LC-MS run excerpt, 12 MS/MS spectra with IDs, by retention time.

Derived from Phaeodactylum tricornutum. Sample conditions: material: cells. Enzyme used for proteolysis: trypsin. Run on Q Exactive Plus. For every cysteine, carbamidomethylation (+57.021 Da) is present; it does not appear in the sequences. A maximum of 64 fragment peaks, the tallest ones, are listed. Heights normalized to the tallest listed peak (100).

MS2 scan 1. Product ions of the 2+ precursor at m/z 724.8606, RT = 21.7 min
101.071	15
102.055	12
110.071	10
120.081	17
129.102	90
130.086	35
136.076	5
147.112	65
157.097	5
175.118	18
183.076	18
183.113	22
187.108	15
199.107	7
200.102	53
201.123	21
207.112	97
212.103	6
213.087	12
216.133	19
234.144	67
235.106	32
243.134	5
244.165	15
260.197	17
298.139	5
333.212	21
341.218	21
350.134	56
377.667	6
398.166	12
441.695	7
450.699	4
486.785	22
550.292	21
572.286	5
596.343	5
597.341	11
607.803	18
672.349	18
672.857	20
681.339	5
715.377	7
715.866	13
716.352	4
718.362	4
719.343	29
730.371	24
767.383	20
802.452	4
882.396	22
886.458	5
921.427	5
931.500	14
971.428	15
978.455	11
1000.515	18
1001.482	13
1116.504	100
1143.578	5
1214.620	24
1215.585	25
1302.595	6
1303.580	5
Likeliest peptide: SFDVNRPGQDVSK (confidence 0.99)
Precursor error: +0.8 ppm
Intensity explained: 65%
Ions assigned:
| m/z | ion |
|---|---|
| 101.071 | Q immonium |
| 120.081 | F immonium |
| 129.102 | y1-18 |
| 130.086 | y1-17 |
| 147.112 | y1 |
| 187.108 | int VS |
| 207.112 | a2 |
| 216.133 | y2-18 |
| 234.144 | y2 |
| 235.106 | b2 |
| 333.212 | y3 |
| 350.134 | b3 |
| 398.166 | int PGQD |
| 550.292 | y10^2 |
| 607.803 | y11^2 |
| 672.349 | y12-18^2 |
| 681.339 | y12^2 |
| 716.352 | prec-17^2 |
| 719.343 | b6 |
| 730.371 | y7 |
| 886.458 | y8 |
| 1000.515 | y9 |
| 1001.482 | b9 |
| 1116.504 | b10 |
| 1214.620 | y11 |
| 1215.585 | b11 |
| 1302.595 | b12 |

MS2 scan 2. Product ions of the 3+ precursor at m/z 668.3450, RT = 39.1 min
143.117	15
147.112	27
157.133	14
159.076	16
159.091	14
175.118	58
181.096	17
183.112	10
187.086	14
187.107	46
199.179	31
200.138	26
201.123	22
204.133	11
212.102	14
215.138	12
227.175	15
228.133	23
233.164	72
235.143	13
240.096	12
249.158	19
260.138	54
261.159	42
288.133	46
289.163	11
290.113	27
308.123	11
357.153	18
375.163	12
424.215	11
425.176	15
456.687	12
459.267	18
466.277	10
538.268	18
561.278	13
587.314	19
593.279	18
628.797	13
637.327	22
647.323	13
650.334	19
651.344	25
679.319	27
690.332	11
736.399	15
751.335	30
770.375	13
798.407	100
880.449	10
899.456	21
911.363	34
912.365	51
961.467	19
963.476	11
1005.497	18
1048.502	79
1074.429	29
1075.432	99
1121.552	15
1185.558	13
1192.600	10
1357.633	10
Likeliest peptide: LLATHDPQEVYVVNYNK (confidence 0.99)
Precursor error: -1.4 ppm
Intensity explained: 16%
Ions assigned:
| m/z | ion |
|---|---|
| 147.112 | y1 |
| 199.179 | a2 |
| 227.175 | b2 |
| 261.159 | y2 |
| 424.215 | y3 |
| 538.268 | y4 |
| 637.327 | y5 |
| 651.344 | b6 |
| 736.399 | y6 |
| 899.456 | y7 |
| 1005.497 | b9 |

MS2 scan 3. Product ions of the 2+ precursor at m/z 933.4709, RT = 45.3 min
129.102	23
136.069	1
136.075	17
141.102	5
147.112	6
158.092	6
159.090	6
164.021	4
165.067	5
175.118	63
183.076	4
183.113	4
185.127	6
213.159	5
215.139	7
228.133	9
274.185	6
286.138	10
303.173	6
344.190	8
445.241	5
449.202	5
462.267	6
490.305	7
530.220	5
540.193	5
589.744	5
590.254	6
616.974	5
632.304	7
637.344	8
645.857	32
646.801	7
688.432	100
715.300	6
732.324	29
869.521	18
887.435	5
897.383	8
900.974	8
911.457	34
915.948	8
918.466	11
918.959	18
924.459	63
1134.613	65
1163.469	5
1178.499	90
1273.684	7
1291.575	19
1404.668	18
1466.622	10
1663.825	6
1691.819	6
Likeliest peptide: SGGSTGERPFSDIITSVR (confidence 0.90)
Precursor error: -0.4 ppm
Intensity explained: 66%
Ions assigned:
| m/z | ion |
|---|---|
| 158.092 | y1-17 |
| 175.118 | y1 |
| 215.139 | int IT |
| 274.185 | y2 |
| 344.190 | y3-17 |
| 445.241 | y4-17 |
| 462.267 | y4 |
| 637.344 | y11-17^2 |
| 645.857 | y11^2 |
| 688.432 | y6 |
| 715.300 | b8-17 |
| 732.324 | b8 |
| 924.459 | prec-18^2 |
| 1134.613 | y10 |
| 1178.499 | b12 |
| 1273.684 | y11-17 |
| 1291.575 | b13 |
| 1404.668 | b14 |
| 1663.825 | a17 |
| 1691.819 | b17 |

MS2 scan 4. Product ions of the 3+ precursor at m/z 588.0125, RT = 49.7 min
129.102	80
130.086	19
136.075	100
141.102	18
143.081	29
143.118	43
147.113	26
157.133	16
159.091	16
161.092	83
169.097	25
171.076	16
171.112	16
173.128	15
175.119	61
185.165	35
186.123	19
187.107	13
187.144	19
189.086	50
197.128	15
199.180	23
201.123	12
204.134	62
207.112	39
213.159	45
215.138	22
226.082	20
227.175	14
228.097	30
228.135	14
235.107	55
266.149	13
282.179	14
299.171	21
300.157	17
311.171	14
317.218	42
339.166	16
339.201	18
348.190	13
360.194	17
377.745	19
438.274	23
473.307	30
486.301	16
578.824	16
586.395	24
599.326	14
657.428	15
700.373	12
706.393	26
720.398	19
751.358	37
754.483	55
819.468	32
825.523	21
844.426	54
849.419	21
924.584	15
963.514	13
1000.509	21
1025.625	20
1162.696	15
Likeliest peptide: TSGIQLHTVAPALGVIGK (confidence 0.99)
Precursor error: +0.5 ppm
Intensity explained: 43%
Ions assigned:
| m/z | ion |
|---|---|
| 129.102 | y1-18 |
| 130.086 | y1-17 |
| 147.113 | y1 |
| 161.092 | a2 |
| 171.076 | b2-18 |
| 186.123 | y2-18 |
| 187.107 | y2-17 |
| 189.086 | b2 |
| 204.134 | y2 |
| 228.097 | b3-18 |
| 282.179 | int PAL |
| 299.171 | int GIQ |
| 317.218 | y3 |
| 339.201 | int VAPA |
| 360.194 | b7-18^2 |
| 377.745 | y8^2 |
| 438.274 | int PALGV |
| 473.307 | y5 |
| 586.395 | y6 |
| 657.428 | y7 |
| 754.483 | y8 |
| 825.523 | y9 |
| 924.584 | y10 |
| 1025.625 | y11 |
| 1162.696 | y12 |

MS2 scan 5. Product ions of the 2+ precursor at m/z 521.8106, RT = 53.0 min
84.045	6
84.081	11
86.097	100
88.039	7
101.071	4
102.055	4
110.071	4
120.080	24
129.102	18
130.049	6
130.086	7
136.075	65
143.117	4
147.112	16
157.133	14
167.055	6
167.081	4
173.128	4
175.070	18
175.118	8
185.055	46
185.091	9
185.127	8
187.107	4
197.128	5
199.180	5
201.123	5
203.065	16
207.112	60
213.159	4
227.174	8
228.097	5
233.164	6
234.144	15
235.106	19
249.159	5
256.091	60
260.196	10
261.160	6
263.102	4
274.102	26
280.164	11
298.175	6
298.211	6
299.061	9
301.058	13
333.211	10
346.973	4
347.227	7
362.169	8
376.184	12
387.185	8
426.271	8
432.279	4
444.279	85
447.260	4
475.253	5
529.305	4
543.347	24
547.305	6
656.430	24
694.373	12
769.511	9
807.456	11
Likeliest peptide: DSALLVPSLK (confidence 0.99)
Precursor error: -0.3 ppm
Intensity explained: 62%
Ions assigned:
| m/z | ion |
|---|---|
| 84.081 | K-17 immonium |
| 86.097 | L/I immonium |
| 88.039 | a1 |
| 129.102 | y1-18 |
| 130.086 | y1-17 |
| 147.112 | y1 |
| 157.133 | int AL-28 |
| 167.081 | int PS-18 |
| 173.128 | int SL-28 |
| 175.070 | a2 |
| 185.055 | b2-18 |
| 185.091 | int PS |
| 185.127 | int AL |
| 197.128 | int VP |
| 199.180 | int LL-28 |
| 201.123 | int SL |
| 203.065 | b2 |
| 213.159 | int LV |
| 227.174 | int LL |
| 256.091 | b3-18 |
| 260.196 | y2 |
| 274.102 | b3 |
| 280.164 | int PSL-18 |
| 298.175 | int PSL |
| 298.211 | int ALL |
| 347.227 | y3 |
| 387.185 | b4 |
| 426.271 | y4-18 |
| 444.279 | y4 |
| 543.347 | y5 |
| 656.430 | y6 |
| 769.511 | y7 |
Probably mixed in: AYLFDVVSK [z=2] - y2 234.144, b2 235.106, y3 333.211, y4 432.279, y5 547.305, y6 694.373, y7 807.456

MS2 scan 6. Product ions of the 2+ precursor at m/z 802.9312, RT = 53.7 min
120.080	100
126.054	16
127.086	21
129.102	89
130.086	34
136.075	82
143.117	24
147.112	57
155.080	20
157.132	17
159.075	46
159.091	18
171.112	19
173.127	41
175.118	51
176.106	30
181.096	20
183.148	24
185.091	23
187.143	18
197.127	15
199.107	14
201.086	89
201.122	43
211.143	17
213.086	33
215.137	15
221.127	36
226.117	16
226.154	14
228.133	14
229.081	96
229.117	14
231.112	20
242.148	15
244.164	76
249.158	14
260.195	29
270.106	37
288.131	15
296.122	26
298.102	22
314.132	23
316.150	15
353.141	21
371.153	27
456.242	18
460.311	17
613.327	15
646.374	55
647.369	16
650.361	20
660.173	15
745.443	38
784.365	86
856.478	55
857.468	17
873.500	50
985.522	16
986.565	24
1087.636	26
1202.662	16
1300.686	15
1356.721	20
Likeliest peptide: FTGPDTIQVGETVLK (confidence 0.99)
Precursor error: +1.3 ppm
Intensity explained: 39%
Ions assigned:
| m/z | ion |
|---|---|
| 120.080 | F immonium |
| 129.102 | y1-18 |
| 130.086 | y1-17 |
| 147.112 | y1 |
| 221.127 | a2 |
| 231.112 | b2-18 |
| 260.195 | y2 |
| 270.106 | int GPD |
| 288.131 | b3-18 |
| 296.122 | int PDT-18 |
| 314.132 | int PDT |
| 371.153 | int TGPD |
| 460.311 | y4 |
| 646.374 | y6 |
| 650.361 | y12^2 |
| 745.443 | y7 |
| 856.478 | y8-17 |
| 873.500 | y8 |
| 1087.636 | y10 |
| 1202.662 | y11 |
| 1356.721 | y13 |

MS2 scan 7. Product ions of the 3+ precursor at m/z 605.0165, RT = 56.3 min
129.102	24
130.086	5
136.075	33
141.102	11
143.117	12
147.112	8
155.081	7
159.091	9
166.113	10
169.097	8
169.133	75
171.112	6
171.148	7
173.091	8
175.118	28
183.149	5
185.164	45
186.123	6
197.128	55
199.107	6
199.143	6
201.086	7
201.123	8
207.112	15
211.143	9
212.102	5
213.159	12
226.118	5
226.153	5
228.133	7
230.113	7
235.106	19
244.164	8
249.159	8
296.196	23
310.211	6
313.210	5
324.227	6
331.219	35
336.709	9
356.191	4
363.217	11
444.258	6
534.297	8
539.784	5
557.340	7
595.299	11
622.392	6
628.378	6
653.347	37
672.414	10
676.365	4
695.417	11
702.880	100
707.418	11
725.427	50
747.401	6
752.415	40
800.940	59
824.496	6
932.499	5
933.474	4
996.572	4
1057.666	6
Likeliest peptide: LVPVVVQQYDLLDRR (confidence 0.99)
Precursor error: +1.0 ppm
Intensity explained: 65%
Ions assigned:
| m/z | ion |
|---|---|
| 136.075 | Y immonium |
| 166.113 | y2^2 |
| 169.133 | int VP-28 |
| 171.148 | int VV-28 |
| 175.118 | y1 |
| 185.164 | a2 |
| 197.128 | int VP |
| 199.143 | int VV |
| 213.159 | b2 |
| 228.133 | int VQ |
| 296.196 | int VPV |
| 310.211 | b3 |
| 313.210 | y2-18 |
| 331.219 | y2 |
| 336.709 | y5^2 |
| 356.191 | int VQQ |
| 534.297 | y13^3 |
| 539.784 | y8^2 |
| 595.299 | y9-17^2 |
| 653.347 | y10^2 |
| 672.414 | y5 |
| 702.880 | y11^2 |
| 752.415 | y12^2 |
| 800.940 | y13^2 |
| 932.499 | y7-18 |
| 933.474 | y7-17 |

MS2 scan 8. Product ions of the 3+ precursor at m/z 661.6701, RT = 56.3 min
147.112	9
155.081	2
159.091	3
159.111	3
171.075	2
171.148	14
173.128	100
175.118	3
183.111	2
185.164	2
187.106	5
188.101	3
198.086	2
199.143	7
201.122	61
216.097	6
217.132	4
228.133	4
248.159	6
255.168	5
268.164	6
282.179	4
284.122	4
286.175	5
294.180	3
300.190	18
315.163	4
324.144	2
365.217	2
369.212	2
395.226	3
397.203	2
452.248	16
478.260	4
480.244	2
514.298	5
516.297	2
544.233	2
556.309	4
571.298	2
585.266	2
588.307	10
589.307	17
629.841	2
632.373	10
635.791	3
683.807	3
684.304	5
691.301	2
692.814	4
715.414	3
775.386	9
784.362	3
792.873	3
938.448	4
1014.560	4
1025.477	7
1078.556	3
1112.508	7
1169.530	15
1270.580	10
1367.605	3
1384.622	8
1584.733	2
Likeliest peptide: SLVVSLNTGSSYWHGFTK (confidence 0.99)
Precursor error: -0.7 ppm
Intensity explained: 82%
Ions assigned:
| m/z | ion |
|---|---|
| 147.112 | y1 |
| 159.091 | W immonium |
| 159.111 | int VS-28 |
| 171.148 | int VV-28 |
| 173.128 | a2 |
| 183.111 | b2-18 |
| 187.106 | int VS |
| 188.101 | int NT-28 |
| 198.086 | int NT-18 |
| 199.143 | int VV |
| 201.122 | b2 |
| 216.097 | int NT |
| 228.133 | int LN |
| 248.159 | y2 |
| 268.164 | int VVS-18 |
| 282.179 | b3-18 |
| 286.175 | int VVS |
| 300.190 | b3 |
| 315.163 | int SLN |
| 324.144 | int WH |
| 395.226 | y3 |
| 452.248 | y4 |
| 571.298 | y5-18 |
| 585.266 | y10^2 |
| 589.307 | y5 |
| 635.791 | y11^2 |
| 683.807 | y12-18^2 |
| 684.304 | y12-17^2 |
| 692.814 | y12^2 |
| 775.386 | y6 |
| 784.362 | y14-17^2 |
| 792.873 | y14^2 |
| 938.448 | y7 |
| 1025.477 | y8 |
| 1112.508 | y9 |
| 1169.530 | y10 |
| 1270.580 | y11 |
| 1367.605 | y12-17 |
| 1384.622 | y12 |
| 1584.733 | y14 |

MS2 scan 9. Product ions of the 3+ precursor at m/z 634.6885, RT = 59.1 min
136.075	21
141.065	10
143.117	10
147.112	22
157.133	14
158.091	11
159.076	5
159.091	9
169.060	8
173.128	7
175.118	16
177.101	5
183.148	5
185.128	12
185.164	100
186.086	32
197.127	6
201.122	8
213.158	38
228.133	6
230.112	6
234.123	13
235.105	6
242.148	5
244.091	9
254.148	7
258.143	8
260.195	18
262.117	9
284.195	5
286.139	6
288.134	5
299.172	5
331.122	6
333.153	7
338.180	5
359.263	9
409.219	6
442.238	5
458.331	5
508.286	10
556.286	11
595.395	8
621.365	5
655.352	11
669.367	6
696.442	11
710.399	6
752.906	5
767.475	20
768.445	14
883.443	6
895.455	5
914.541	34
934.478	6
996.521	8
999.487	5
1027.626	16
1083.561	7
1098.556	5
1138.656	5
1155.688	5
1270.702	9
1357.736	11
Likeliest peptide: VIANFSDQLFATHVVIK (confidence 0.99)
Precursor error: +1.4 ppm
Intensity explained: 65%
Ions assigned:
| m/z | ion |
|---|---|
| 147.112 | y1 |
| 157.133 | int IA-28 |
| 158.091 | int AN-28 |
| 185.128 | int IA |
| 185.164 | a2 |
| 186.086 | int AN |
| 213.158 | b2 |
| 234.123 | int NF-28 |
| 235.105 | int FS |
| 242.148 | int QL |
| 244.091 | int DQ |
| 260.195 | y2 |
| 262.117 | int NF |
| 284.195 | b3 |
| 299.172 | int IAN |
| 331.122 | int SDQ |
| 333.153 | int ANF |
| 338.180 | int THV |
| 359.263 | y3 |
| 409.219 | int ATHV |
| 458.331 | y4 |
| 595.395 | y5 |
| 696.442 | y6 |
| 752.906 | y13^2 |
| 767.475 | y7 |
| 914.541 | y8 |
| 1027.626 | y9 |
| 1138.656 | y10-17 |
| 1155.688 | y10 |
| 1270.702 | y11 |
| 1357.736 | y12 |

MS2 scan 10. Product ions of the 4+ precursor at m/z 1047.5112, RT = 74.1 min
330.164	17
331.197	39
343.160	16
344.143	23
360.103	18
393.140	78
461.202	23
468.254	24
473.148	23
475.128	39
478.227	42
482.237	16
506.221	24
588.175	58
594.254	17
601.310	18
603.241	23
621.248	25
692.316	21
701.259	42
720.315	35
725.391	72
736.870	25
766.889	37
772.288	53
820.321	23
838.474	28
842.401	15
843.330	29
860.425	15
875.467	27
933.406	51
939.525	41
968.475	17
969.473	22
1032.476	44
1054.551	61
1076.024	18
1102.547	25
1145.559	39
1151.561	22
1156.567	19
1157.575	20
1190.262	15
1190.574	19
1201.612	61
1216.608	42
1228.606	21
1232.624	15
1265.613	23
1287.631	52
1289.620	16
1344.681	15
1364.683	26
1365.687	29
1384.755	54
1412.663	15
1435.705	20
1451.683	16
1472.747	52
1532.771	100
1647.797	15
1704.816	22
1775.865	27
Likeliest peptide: GGYDLDVSELFDGNNKFIADKLAGDPAYFDTLGTVHSPK (confidence 0.90)
Precursor error: -0.3 ppm
Intensity explained: 49%
Ions assigned:
| m/z | ion |
|---|---|
| 330.164 | int SEL |
| 331.197 | y3 |
| 344.143 | int DLD |
| 393.140 | b4 |
| 468.254 | y4 |
| 478.227 | a5 |
| 506.221 | b5 |
| 594.254 | int PAYFD |
| 601.310 | y11^2 |
| 603.241 | b6-18 |
| 621.248 | b6 |
| 720.315 | b7 |
| 725.391 | y7 |
| 766.889 | y14^2 |
| 838.474 | y8 |
| 939.525 | y9 |
| 1054.551 | y10 |
| 1156.567 | y32^3 |
| 1201.612 | y11 |
| 1265.613 | y35^3 |
| 1344.681 | y25-17^2 |
| 1364.683 | y12 |
| 1365.687 | y12 13C |
| 1435.705 | y13 |
| 1532.771 | y14 |
| 1647.797 | y15 |
| 1704.816 | y16 |
| 1775.865 | y17 |

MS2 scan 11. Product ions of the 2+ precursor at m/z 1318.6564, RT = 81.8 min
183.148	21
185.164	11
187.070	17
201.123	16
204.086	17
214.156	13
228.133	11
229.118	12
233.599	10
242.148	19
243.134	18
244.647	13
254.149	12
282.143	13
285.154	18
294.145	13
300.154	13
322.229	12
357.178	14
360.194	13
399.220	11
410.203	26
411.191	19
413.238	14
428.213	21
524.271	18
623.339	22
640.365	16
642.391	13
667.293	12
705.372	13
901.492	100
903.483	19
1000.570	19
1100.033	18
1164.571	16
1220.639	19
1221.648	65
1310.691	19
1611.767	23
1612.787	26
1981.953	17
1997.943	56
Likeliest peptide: QIADIVGNDVFEDGYVPVICGLSR (confidence 0.90)
Precursor error: +1.2 ppm
Intensity explained: 42%
Ions assigned:
| m/z | ion |
|---|---|
| 214.156 | a2 |
| 242.148 | b2 |
| 300.154 | int IAD |
| 399.220 | int ADIV |
| 410.203 | b4-18 |
| 411.191 | b4-17 |
| 413.238 | int IADI |
| 428.213 | b4 |
| 524.271 | b5-17 |
| 623.339 | b6-17 |
| 640.365 | b6 |
| 705.372 | y6 |
| 901.492 | y8 |
| 1000.570 | y9 |
| 1220.639 | y11 |
| 1611.767 | y14 |

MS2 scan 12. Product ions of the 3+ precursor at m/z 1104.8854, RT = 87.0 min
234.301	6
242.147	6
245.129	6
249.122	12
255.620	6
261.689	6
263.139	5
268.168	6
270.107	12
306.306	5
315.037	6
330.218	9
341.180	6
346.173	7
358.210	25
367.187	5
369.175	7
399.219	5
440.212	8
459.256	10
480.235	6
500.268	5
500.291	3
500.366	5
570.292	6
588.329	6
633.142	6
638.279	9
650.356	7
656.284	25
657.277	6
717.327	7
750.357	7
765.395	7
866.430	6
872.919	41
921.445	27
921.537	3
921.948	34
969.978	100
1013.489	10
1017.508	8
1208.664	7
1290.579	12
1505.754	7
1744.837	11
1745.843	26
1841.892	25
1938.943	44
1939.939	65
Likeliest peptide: TFPLFPDGVATDIPPPPFLWSHDDQYLAR (confidence 0.90)
Precursor error: +1.6 ppm
Intensity explained: 69%
Ions assigned:
| m/z | ion |
|---|---|
| 245.129 | int FP |
| 249.122 | b2 |
| 270.107 | int PDG |
| 346.173 | b3 |
| 358.210 | int FPL |
| 369.175 | int PDGV |
| 440.212 | int PDGVA |
| 459.256 | b4 |
| 570.292 | int PLFPD |
| 650.356 | y5 |
| 765.395 | y6 |
| 872.919 | y14^2 |
| 921.445 | y15^2 |
| 921.948 | y15^2 13C |
| 969.978 | y16^2 |
| 1017.508 | y17-18^2 |
| 1290.579 | y10 |
| 1744.837 | y14 |
| 1841.892 | y15 |
| 1938.943 | y16 |
| 1939.939 | y16 13C |